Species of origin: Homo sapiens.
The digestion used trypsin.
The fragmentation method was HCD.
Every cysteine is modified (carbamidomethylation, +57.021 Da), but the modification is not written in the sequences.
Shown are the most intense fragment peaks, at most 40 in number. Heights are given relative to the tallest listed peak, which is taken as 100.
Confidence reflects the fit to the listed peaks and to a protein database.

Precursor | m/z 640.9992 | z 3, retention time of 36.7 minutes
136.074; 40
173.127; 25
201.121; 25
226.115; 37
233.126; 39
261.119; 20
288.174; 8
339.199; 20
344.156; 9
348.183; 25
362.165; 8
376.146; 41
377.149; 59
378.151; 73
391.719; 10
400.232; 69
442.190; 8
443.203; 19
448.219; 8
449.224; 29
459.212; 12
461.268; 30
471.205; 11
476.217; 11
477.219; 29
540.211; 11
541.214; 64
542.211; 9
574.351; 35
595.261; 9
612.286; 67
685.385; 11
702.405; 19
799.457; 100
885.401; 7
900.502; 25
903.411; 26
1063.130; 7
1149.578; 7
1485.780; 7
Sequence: LSGSNPYTTVTPQIINSK via the M+1 peak
Chance of being right: 70%
Competing matches: LSGSN[Deamidated]PYTTVTPQIINSK (20%)
Protein: Alpha-actinin-4 (ACTN4, O43707); Position in protein: 605-622; Species: Homo sapiens; Precursor neutral mass: 1919.976 Da (M+1 peak)
Peak annotations (first sequence):
  136.074 immonium Y
  173.127 a2
  201.121 b2
  226.115 int(PQ)
  233.126 int(PY-CO)
  261.119 int(PY)
  339.199 int(PQI)
  344.156 int(PYT-H2O)
  348.183 y3
  362.165 int(PYT)
  391.719 y7-NH3^2+
  400.232 y7^2+
  442.190 b5-NH3
  459.212 b5
  461.268 y4
  574.351 y5
  685.385 y6-NH3
  702.405 y6
  799.457 y7
  900.502 y8
  903.411 b9-H2O